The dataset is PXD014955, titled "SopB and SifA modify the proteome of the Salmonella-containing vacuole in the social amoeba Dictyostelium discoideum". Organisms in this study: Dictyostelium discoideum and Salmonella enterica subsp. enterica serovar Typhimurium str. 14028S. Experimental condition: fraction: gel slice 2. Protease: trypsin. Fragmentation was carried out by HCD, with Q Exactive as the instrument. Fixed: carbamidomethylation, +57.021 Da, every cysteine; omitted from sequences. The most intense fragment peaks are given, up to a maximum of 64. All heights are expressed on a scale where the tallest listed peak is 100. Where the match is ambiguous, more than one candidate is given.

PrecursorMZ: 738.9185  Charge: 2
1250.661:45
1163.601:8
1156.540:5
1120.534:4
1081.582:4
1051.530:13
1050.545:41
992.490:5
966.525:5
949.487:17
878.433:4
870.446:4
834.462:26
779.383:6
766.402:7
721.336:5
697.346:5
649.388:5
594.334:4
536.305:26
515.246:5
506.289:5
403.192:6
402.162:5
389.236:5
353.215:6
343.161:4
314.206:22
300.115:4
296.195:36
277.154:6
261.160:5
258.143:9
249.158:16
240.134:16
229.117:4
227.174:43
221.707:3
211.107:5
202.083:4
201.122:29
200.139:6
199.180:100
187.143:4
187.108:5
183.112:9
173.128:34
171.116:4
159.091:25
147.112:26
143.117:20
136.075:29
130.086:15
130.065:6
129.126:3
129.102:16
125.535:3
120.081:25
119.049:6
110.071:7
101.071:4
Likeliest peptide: IISITDGQIFLEK (99%)
Mods: none
Elemental formula: C68H113N15O21
Theoretical neutral mass: 1475.8235 Da
Explained intensity: 66%
Bonds covered: 9 of 12
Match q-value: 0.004
Source protein: ATP synthase subunit alpha, mitochondrial (atp1, Q9XPJ9)
Protein's organism: Dictyostelium discoideum
Precursor neutral mass: 1475.822 Da
Residues whose order the peaks leave open: G7-Q8, L11-E12
Peak assignments: 147.112: y1+, 389.236: y3+, 536.305: y4+, 649.388: y5+, 834.462: y7+, 949.487: y8+, 1050.545: y9+, 1250.661: y11+, 227.174: b2+, 314.206: b3+, 129.102: y1-H2O+, 130.086: y1-NH3+, 258.143: y2-H2O+, 296.195: b3-H2O+, 199.180: a2+, 173.128: internal-IS-CO, 183.112: internal-IS-H2O, 201.122: internal-IS, 261.160: internal-IF, 402.162: internal-TDGQ, 101.071: imm(Q), 120.081: imm(F)